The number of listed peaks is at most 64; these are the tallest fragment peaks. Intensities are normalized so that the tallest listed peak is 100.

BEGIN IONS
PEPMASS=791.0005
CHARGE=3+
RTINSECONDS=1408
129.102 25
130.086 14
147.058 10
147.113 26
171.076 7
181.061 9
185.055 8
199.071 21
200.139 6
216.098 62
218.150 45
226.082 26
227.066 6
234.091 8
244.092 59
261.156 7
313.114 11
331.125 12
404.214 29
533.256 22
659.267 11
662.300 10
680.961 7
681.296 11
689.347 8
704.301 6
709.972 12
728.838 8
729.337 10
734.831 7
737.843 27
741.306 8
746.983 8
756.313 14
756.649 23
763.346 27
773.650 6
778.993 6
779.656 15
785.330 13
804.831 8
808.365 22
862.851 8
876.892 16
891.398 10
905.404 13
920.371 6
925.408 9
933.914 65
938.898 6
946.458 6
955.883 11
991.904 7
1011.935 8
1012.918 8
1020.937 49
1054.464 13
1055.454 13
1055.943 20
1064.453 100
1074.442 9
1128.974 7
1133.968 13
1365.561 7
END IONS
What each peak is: y(1)-H2O (129.102); y(1)-NH3 (130.086); y(1) (147.113); y(2)-H2O (200.139); a(2) (216.098); y(2) (218.150); b(2)-H2O (226.082); b(2)-NH3 (227.066); b(2) (244.092); b(3)-H2O (313.114); b(3) (331.125); y(4) (404.214); y(5) (533.256); b(11)++ (659.267); y(6) (662.300); y(17)+++ (680.961); y(17)+++ isotope (681.296); y(18)+++ (709.972); y(12)++ (734.831); y(7) (763.346); parent-NH3+++ (785.330); b(13)++ (804.831); y(13)++ (808.365); y(14)++ (876.892); y(8) (891.398); y(15)++ (905.404); y(16)-NH3++ (925.408); y(16)++ (933.914); y(17)-H2O++ (1011.935); y(17)++ (1020.937); y(9) (1054.464); y(18)-H2O++ (1055.454); y(18)-NH3++ (1055.943); y(18)++ (1064.453); y(19)++ (1128.974)
Best match: NESC(+71.04)GGHFREEYQTEEGEAK
Confidence: 0.90
PTMs: propionamide on C4
Elemental formula: C97H143N29O39S
Error: -0.9 ppm
Share of listed intensity explained: 73%
Cleavages seen: 16 of 19
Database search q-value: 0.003

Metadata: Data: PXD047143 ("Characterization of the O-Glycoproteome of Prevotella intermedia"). This sample is of Prevotella intermedia ATCC 25611 = DSM 20706 origin. Sample details: strain: ATCC 25611. Proteins were cut into peptides with trypsin. Mass spectrometer used: Orbitrap Fusion Lumos.